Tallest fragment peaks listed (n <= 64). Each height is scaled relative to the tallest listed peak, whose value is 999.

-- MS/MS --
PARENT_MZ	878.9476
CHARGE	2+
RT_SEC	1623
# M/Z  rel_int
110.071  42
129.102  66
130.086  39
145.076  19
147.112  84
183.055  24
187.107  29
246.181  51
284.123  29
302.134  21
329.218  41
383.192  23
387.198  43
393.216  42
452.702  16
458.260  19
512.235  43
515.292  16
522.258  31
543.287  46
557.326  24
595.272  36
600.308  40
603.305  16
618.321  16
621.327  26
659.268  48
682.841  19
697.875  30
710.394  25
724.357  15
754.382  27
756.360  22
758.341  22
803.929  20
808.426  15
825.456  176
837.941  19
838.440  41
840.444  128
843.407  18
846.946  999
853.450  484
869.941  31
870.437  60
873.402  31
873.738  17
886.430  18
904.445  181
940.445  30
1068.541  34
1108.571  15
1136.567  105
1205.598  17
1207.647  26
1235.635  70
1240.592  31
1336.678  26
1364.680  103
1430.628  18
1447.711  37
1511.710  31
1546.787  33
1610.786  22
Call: RTEGVGPGVPGEVEM[Oxidation]VK
Assignment confidence: very strong, 99%
Modifications: oxidation on M15 | Chemical formula: C74H125N21O26S | Error: -1.1 ppm | Explained intensity: 85% | Taxon: Homo sapiens | Measured neutral mass: 1755.881 Da | Order taken from the database: R1-E3, G4-V5, P7-G8, P10-E12
Peak annotations:
147.112 y(1)+
246.181 y(2)+
393.216 y(3)+
522.258 y(4)+
621.327 y(5)+
904.445 y(8)+
387.198 b(3)+
543.287 b(5)+
600.308 b(6)+
754.382 b(8)+
853.450 b(9)+
1136.567 b(12)+
1235.635 b(13)+
618.321 b(13)++
1364.680 b(14)+
682.841 b(14)++
1511.710 b(15)+
756.360 b(15)++
1610.786 b(16)+
129.102 y(1)-H2O+
130.086 y(1)-NH3+
329.218 y(3)-CH4SO+
458.260 y(4)-CH4SO+
557.326 y(5)-CH4SO+
840.444 y(8)-CH4SO+
886.430 y(8)-H2O+
1447.711 b(15)-CH4SO+
1546.787 b(16)-CH4SO+
515.292 a(5)+
825.456 a(9)+
1108.571 a(12)+
1207.647 a(13)+
1336.678 a(14)+
846.946 prec-CH4SO++
869.941 prec-H2O++
870.437 prec-NH3++
284.123 internal PGE
383.192 internal VPGE
512.235 internal PGEVE
659.268 internal PGEVEM[Oxidation]

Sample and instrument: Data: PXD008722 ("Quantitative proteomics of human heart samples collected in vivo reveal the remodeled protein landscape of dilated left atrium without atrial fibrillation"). The sample is from Homo sapiens. Sample details: material: right atrium biopsy; clinical group: mitral valve regurgitation; fraction: 11. Proteins were subjected to digestion with trypsin. For these measurements the instrument was Q Exactive and fragmentation was done by HCD.